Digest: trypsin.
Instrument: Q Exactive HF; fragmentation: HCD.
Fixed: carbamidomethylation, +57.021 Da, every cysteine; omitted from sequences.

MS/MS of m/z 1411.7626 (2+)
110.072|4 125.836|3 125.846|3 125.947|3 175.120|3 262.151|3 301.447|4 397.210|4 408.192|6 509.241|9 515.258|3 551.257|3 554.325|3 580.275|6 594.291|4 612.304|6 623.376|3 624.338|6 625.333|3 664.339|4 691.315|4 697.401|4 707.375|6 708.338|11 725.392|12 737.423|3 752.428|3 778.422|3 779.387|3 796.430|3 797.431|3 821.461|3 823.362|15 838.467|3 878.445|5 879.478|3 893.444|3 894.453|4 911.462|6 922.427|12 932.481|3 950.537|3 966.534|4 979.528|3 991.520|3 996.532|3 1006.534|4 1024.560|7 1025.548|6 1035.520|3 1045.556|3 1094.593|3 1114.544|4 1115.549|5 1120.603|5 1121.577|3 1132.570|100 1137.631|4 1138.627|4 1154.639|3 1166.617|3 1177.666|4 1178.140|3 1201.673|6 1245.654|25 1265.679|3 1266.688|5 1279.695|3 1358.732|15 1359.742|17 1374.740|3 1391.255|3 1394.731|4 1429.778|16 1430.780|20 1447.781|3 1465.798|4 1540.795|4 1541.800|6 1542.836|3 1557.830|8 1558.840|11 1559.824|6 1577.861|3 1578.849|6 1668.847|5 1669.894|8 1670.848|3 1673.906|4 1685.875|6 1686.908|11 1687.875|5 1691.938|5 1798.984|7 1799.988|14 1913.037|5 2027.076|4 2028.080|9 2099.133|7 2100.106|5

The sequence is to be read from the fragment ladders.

Charge 2+ and m/z 1411.7626 put the neutral mass of the precursor at 2821.511 Da.

y series (read from the C-terminus; start 19.018, water plus a proton):
y? 408.192: +389.174 = residues left unassigned
y? 509.241: +101.049 = T
y? 580.275: +71.034 = A
y? 708.338: +128.063 = Q
y? 823.362: +115.024 = D
y? 922.427: +99.065 = V
y? 1035.520: +113.093 = L/I
y? 1132.570: +97.050 = P
y? 1245.654: +113.084 = L/I
y? 1358.732: +113.078 = L/I
y? 1429.778: +71.046 = A
y? 1557.830: +128.052 = Q
y? 1685.875: +128.045 = Q
y? 2027.076: +341.201 = residues left unassigned
MH+ exceeds the last y ion by 795.44, corresponding to residues left unassigned

b ions in order from the N-terminus, measured from a proton (1.007):
b? 515.258: +514.251 = residues left unassigned
b? 612.304: +97.046 = P
b? 725.392: +113.088 = L/I
b? 796.430: +71.038 = A
b? 911.462: +115.032 = D
b? 1024.560: +113.098 = L/I
b? 1137.631: +113.071 = L/I
b? 1265.679: +128.048 = Q
b? 1577.861: +312.182 = residues left unassigned

Reading, N- to C-terminus: <514.251>PLADLLQQALLPLVDQAT<389.174> (unresolved stretches are given as masses). I and L are not distinguished.

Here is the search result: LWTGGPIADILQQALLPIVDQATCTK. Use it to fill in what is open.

LWTGG weighs 514.254, for the gap of 514.251.
C(+57.02)TK weighs 389.173, for the gap of 389.174.
Total: 2821.505 Da calculated, 2821.511 Da from the precursor.

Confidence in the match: near certain
Assigned peaks:
| m/z | ion |
|---|---|
| 397.210 | int(PIAD) |
| 408.192 | y3 |
| 509.241 | y4 |
| 515.258 | b5 |
| 580.275 | y5 |
| 612.304 | b6 |
| 623.376 | int(PIADIL) |
| 624.338 | int(PIVDQA) |
| 691.315 | y6-17 |
| 697.401 | a7 |
| 707.375 | b7-18 |
| 708.338 | y6 |
| 725.392 | b7 |
| 778.422 | b8-18 |
| 796.430 | b8 |
| 797.431 | b8+i |
| 823.362 | y7 |
| 893.444 | b9-18 |
| 911.462 | b9 |
| 922.427 | y8 |
| 1006.534 | b10-18 |
| 1024.560 | b10 |
| 1035.520 | y9 |
| 1114.544 | y10-18 |
| 1115.549 | y10-17 |
| 1132.570 | y10 |
| 1137.631 | b11 |
| 1138.627 | b11+i |
| 1154.639 | y21^2 |
| 1245.654 | y11 |
| 1265.679 | b12 |
| 1358.732 | y12 |
| 1359.742 | y12+i |
| 1429.778 | y13 |
| 1430.780 | y13+i |
| 1447.781 | b14-17 |
| 1540.795 | y14-17 |
| 1541.800 | y14-17+i |
| 1557.830 | y14 |
| 1558.840 | y14+i |
| 1577.861 | b15 |
| 1668.847 | y15-17 |
| 1673.906 | b16-17 |
| 1685.875 | y15 |
| 1798.984 | y16 |
| 1799.988 | y16+i |
| 2027.076 | y18 |